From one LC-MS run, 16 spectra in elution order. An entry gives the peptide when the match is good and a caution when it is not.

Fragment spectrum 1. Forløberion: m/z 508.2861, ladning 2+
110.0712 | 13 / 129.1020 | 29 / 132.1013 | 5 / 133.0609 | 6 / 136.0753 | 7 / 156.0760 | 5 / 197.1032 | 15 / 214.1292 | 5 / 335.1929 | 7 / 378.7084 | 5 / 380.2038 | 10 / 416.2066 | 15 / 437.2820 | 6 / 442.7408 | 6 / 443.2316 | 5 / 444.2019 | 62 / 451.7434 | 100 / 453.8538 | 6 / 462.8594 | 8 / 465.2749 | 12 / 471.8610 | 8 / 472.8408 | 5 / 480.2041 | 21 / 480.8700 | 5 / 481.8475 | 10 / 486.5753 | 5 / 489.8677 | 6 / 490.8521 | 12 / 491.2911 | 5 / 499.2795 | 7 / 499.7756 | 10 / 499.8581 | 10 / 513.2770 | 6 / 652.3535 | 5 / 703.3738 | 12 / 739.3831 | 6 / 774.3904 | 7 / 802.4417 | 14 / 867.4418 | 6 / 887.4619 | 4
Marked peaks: 197.1032 = b2-NH3 | 802.4417 = y7 | 703.3738 = y6 | 499.7756 = prec-NH3++ | 335.1929 = b6++ | 499.2795 = prec-H2O++ | 513.2770 = b5 | 739.3831 = b7-NH3 | 867.4418 = b8-NH3 | 442.7408 = b8++ | 652.3535 = b6-NH3 | 378.7084 = b7++ | 214.1292 = b2 | 132.1013 = y1
Best match: GRVAERSQL
Chance of being right: 0.98

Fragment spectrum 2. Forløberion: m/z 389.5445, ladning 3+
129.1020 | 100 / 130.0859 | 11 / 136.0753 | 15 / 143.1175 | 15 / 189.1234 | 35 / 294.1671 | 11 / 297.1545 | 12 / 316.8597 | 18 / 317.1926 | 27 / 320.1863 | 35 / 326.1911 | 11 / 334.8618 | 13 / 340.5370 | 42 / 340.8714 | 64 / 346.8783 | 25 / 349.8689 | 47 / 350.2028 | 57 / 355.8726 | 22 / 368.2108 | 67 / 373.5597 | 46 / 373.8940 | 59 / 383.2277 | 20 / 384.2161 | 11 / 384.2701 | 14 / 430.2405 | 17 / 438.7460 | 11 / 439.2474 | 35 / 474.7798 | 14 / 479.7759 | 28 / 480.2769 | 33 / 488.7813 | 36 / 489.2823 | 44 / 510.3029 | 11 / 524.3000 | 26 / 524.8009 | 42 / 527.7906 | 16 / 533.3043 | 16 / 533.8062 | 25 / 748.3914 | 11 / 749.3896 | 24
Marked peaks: nothing assigned
Best match: not identified

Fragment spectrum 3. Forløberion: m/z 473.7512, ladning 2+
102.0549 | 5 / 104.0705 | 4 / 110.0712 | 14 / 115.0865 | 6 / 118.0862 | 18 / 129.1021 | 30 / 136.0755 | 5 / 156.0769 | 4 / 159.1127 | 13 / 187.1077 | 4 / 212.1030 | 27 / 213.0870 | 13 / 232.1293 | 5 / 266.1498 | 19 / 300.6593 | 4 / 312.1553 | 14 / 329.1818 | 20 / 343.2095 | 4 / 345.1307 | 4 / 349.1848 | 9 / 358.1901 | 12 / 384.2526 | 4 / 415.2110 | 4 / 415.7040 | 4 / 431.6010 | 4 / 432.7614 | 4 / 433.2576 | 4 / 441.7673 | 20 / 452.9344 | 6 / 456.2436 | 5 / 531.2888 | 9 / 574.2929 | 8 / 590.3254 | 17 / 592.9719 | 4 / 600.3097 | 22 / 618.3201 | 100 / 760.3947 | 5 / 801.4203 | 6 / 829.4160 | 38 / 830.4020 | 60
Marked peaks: 618.3201 = b6 | 829.4160 = b8 | 212.1030 = PN internal | 600.3097 = b6-H2O | 329.1818 = y3 | 266.1498 = b5++ | 118.0862 = y1 | 590.3254 = a6 | 312.1553 = y3-NH3 | 159.1127 = a2 | 358.1901 = b7++ | 349.1848 = b7-H2O++ | 531.2888 = b5 | 801.4203 = a8 | 232.1293 = y2 | 760.3947 = y7 | 187.1077 = b2 | 343.2095 = b3 | 415.2110 = b8++ | 300.6593 = b6-H2O++
Best match: SVRSTSPNV
Chance of being right: 0.90

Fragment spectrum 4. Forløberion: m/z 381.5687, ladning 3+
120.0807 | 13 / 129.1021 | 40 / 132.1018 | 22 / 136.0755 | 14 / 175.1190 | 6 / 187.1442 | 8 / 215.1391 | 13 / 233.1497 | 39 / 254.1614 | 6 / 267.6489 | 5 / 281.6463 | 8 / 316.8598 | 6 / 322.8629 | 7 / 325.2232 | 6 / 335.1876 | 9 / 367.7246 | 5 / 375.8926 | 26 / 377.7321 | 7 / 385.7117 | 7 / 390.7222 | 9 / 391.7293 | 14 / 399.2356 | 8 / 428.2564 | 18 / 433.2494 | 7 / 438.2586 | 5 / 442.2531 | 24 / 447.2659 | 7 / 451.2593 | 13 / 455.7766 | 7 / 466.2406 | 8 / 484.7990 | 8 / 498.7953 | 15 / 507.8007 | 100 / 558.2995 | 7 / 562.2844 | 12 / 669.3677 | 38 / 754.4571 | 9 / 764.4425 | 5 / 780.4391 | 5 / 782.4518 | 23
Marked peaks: 507.8007 = y9++ | 233.1497 = y2 | 669.3677 = b6 | 375.8926 = prec-NH3+++ | 132.1018 = y1 | 498.7953 = y9-H2O++ | 215.1391 = y2-H2O | 335.1876 = b6++ | 390.7222 = b7-NH3++ | 399.2356 = b7++ | 447.2659 = b8-NH3++ | 455.7766 = b8++ | 254.1614 = PR internal | 780.4391 = b7-NH3
Best match: KPRTEGKITL
Chance of being right: 0.95

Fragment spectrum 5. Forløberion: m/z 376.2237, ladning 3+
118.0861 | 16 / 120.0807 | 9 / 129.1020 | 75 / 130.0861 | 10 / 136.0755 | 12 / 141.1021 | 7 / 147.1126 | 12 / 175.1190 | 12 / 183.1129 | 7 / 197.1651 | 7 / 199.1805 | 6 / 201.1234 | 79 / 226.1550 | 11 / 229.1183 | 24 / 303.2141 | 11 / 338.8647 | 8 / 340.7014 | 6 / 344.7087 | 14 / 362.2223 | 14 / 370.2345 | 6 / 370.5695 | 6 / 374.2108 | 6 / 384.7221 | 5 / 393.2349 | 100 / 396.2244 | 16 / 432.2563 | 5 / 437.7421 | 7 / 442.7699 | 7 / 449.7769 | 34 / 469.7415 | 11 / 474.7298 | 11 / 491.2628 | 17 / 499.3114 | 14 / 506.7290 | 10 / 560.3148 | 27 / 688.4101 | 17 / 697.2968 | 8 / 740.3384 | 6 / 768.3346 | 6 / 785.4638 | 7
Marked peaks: 393.2349 = y6++ | 201.1234 = a2 | 449.7769 = y7++ | 560.3148 = y4 | 229.1183 = b2 | 688.4101 = y5 | 344.7087 = y5++ | 175.1190 = y1 | 226.1550 = PK internal | 303.2141 = y2 | 785.4638 = y6 | 432.2563 = y3 | 384.7221 = y6-NH3++
Best match: DLLPKQEKR
Chance of being right: 0.99

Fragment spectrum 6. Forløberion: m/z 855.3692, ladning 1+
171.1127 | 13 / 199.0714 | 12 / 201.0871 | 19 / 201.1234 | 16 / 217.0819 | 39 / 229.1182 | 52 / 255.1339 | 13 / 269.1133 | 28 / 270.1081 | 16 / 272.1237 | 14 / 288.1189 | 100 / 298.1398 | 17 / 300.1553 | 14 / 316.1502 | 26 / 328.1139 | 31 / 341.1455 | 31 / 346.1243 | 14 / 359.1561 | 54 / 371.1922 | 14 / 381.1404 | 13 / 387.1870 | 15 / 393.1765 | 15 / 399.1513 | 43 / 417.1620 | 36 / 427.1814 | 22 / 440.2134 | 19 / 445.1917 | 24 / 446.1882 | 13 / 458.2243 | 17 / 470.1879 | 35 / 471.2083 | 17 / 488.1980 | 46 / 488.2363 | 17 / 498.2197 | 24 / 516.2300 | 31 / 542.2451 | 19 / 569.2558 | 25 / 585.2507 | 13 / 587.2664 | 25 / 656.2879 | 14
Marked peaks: 288.1189 = SEA internal | 359.1561 = SEAA internal | 229.1182 = b2 | 417.1620 = ESEA internal | 328.1139 = ESE-H2O internal | 516.2300 = b5 | 269.1133 = y2 | 316.1502 = b3 | 587.2664 = b6 | 569.2558 = b6-H2O | 498.2197 = b5-H2O | 445.1917 = b4 | 427.1814 = b4-H2O | 488.2363 = a5 | 201.1234 = a2 | 270.1081 = SEA-H2O internal | 393.1765 = y4-H2O | 656.2879 = b7-H2O | 272.1237 = EAA internal | 346.1243 = ESE internal
Best match: VESEAASY
Chance of being right: 0.95

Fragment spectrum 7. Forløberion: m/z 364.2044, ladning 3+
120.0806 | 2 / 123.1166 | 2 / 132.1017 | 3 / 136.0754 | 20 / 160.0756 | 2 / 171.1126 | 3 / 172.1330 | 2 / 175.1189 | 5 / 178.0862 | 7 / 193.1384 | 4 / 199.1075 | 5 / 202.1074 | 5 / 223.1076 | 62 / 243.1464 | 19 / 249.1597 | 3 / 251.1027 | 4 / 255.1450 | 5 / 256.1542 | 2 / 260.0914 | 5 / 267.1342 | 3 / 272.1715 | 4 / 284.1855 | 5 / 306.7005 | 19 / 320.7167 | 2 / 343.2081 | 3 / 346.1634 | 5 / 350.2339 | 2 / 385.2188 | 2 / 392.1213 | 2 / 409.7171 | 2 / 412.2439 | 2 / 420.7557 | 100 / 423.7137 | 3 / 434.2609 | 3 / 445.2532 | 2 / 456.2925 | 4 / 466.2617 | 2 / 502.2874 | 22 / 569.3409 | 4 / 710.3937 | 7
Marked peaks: 420.7557 = y7++ | 223.1076 = a2 | 502.2874 = y8++ | 136.0754 = Y immonium | 306.7005 = y5++ | 243.1464 = y6+++ | 710.3937 = y6-NH3 | 175.1189 = y1 | 255.1450 = y2-NH3 | 251.1027 = b2 | 456.2925 = y4 | 272.1715 = y2 | 343.2081 = y3 | 412.2439 = y7-NH3++ | 385.2188 = IDR internal
Best match: SYIDRLAPR
Chance of being right: 0.98

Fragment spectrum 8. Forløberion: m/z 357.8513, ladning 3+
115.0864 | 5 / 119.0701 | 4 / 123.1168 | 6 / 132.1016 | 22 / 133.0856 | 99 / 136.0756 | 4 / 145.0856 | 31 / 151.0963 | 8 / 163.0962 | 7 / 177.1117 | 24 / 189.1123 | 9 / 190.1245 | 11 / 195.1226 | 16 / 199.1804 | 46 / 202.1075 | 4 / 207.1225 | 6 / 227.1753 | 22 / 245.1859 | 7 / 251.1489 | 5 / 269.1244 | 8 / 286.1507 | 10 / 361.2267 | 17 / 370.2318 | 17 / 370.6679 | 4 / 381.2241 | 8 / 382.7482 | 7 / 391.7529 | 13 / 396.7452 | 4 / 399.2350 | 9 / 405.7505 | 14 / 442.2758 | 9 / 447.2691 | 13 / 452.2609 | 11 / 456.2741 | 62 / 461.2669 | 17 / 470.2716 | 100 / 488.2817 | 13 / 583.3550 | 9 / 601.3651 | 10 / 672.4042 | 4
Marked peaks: nothing assigned
Best match: none found

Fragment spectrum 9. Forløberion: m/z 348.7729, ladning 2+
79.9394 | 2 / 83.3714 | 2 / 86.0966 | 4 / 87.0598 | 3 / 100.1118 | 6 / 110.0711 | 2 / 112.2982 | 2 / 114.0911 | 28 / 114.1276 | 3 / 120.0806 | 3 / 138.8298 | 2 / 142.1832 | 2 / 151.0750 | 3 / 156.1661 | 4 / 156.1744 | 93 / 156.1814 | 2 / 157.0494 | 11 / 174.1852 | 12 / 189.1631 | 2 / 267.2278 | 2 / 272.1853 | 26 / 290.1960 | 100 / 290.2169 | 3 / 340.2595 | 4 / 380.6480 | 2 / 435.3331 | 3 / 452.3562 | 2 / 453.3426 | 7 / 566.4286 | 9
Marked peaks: nothing assigned
Best match: none found

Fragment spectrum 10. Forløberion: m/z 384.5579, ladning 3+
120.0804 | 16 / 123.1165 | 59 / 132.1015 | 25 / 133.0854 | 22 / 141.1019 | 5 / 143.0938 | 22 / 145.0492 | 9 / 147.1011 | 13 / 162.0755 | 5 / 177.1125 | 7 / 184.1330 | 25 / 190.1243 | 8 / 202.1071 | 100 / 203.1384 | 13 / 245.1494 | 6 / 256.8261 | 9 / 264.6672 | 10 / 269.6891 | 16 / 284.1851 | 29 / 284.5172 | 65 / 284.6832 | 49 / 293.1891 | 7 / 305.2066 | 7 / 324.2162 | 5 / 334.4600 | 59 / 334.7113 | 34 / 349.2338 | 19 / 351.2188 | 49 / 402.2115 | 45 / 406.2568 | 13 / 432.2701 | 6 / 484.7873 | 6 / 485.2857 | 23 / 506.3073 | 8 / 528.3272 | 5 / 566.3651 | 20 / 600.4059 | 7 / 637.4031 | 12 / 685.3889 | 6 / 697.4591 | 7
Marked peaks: nothing assigned
Best match: unidentified

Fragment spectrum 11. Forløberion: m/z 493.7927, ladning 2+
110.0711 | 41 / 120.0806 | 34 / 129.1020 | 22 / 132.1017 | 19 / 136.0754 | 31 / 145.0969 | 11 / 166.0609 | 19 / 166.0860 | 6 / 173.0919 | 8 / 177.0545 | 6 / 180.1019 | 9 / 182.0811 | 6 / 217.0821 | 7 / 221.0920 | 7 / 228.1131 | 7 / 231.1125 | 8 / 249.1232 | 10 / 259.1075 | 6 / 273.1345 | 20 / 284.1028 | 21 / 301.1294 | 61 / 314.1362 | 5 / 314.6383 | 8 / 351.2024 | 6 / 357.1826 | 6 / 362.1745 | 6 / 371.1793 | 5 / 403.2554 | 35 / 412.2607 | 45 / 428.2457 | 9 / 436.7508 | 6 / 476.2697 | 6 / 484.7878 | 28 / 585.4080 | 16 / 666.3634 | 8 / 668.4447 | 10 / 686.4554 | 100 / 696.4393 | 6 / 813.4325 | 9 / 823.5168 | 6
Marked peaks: 686.4554 = y6 | 301.1294 = b2 | 412.2607 = y7++ | 110.0711 = H immonium | 403.2554 = y7-H2O++ | 136.0754 = Y immonium | 484.7878 = prec-H2O++ | 273.1345 = a2 | 132.1017 = y1 | 585.4080 = y5 | 668.4447 = y6-H2O | 428.2457 = b7++ | 823.5168 = y7
Best match: YHTLRLAL
Chance of being right: 0.80

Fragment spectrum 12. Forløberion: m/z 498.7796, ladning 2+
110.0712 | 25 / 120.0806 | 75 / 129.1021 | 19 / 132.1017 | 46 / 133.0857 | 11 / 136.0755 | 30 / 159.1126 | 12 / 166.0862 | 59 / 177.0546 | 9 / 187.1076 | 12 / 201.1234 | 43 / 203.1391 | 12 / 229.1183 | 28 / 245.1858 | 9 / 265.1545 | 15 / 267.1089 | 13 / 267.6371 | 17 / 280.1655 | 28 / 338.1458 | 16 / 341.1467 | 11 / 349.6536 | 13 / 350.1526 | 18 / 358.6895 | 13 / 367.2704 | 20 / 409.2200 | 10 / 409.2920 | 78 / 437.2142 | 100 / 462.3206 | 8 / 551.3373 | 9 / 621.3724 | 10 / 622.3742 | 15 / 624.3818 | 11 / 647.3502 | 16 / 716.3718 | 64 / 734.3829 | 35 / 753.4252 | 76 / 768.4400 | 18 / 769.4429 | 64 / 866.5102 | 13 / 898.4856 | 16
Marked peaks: nothing assigned
Best match: not identified

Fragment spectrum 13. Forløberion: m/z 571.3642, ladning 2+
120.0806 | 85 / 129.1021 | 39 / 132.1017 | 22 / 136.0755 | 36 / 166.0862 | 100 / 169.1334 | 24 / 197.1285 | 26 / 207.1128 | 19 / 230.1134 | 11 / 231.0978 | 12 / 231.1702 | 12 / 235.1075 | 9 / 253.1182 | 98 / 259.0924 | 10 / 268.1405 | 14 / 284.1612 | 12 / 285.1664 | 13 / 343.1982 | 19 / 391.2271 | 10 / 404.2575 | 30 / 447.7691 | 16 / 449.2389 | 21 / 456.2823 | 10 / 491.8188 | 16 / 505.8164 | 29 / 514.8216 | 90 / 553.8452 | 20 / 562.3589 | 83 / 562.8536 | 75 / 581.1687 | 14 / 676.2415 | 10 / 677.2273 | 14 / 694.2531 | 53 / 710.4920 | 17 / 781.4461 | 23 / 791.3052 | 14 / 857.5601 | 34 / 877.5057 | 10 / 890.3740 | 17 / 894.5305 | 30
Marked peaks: nothing assigned
Best match: no peptide assigned

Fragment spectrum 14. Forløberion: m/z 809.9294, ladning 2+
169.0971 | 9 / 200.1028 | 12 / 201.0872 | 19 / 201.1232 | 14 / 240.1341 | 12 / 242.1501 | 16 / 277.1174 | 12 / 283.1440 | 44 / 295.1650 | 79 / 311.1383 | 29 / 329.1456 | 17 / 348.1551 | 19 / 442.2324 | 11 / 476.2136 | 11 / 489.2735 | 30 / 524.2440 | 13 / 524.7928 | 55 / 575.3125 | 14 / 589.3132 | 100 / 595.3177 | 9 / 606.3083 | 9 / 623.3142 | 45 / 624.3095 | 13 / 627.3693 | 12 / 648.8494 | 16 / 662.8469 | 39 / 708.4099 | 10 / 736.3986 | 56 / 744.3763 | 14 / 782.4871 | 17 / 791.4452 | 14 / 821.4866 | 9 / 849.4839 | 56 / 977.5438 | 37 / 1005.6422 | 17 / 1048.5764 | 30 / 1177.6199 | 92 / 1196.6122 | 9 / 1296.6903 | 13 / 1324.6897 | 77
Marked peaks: 589.3132 = b10++ | 1177.6199 = b10 | 295.1650 = y2 | 1324.6897 = b11 | 736.3986 = b6 | 849.4839 = b7 | 524.7928 = b9++ | 623.3142 = b5 | 283.1440 = FY-CO internal | 662.8469 = b11++ | 977.5438 = b8 | 489.2735 = b8++ | 1048.5764 = b9 | 311.1383 = FY internal | 201.0872 = AE internal | 348.1551 = AEF internal | 329.1456 = QAE internal | 242.1501 = IQ internal | 744.3763 = b12++ | 1296.6903 = a11 | 524.2440 = b4 | 240.1341 = b2-H2O | 277.1174 = EF internal | 200.1028 = QA internal | 442.2324 = y3 | 476.2136 = QAEF internal | 595.3177 = a5 | 821.4866 = a7
Best match: KEEHVIIQAEFYL
Chance of being right: 0.99

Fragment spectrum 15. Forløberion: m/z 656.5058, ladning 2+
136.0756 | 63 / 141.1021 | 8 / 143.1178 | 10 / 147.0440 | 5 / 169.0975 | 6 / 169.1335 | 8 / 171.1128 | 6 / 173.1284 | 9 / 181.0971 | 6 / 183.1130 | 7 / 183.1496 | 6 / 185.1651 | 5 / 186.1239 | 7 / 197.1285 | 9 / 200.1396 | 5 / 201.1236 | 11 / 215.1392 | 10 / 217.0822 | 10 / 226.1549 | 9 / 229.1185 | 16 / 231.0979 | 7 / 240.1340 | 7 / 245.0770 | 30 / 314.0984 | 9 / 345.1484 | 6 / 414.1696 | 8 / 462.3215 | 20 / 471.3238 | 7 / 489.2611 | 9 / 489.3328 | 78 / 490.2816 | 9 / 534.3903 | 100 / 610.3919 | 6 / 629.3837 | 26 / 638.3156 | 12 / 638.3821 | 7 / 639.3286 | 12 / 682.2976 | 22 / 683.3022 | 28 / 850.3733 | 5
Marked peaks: nothing assigned
Best match: unknown

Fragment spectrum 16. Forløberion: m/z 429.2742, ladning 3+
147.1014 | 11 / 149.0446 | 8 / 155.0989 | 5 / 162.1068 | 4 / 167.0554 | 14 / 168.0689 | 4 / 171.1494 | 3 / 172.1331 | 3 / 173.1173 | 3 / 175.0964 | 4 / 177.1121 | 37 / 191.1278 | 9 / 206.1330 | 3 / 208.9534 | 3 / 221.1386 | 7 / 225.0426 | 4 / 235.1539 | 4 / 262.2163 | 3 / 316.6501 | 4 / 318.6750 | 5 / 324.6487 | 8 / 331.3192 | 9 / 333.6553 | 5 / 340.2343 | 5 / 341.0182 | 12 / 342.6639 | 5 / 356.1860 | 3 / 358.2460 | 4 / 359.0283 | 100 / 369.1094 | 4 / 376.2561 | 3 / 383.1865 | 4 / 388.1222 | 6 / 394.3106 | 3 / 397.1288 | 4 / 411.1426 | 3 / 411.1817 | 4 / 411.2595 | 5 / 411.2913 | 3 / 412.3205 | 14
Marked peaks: nothing assigned
Best match: unidentified

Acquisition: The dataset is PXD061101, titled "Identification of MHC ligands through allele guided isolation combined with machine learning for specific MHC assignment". This sample is of Homo sapiens origin. The study tests how the acetonitrile concentration used to elute MHC class I ligands from C18 cartridges changes which ligands are recovered, including modified peptides and allele-specific ligands. Immunoprecipitated MHC eluates from one cell line lysate were split and eluted with 5%, 20%, 35%, 50% acetonitrile or a sequential mix. The data also support a new MHC class I ligand prediction algorithm. W6/32 immunoprecipitation of MHC class I from CHAPS lysates, TFA elution, split onto C18 Sep-Pak with 5/20/35/50% ACN or sequential elution, C18 desalting; nanoLC (EASY-nLC 1200, C18-AQ, 44 min) on Orbitrap Exploris 480 / Q Exactive, DDA. Recorded for this sample: strain: LP-1; material: cell line MHC class I immunopeptides; extract: 35% acetonitrile C18 elution. The peptides were measured without protease digestion. Peptides were fragmented with HCD.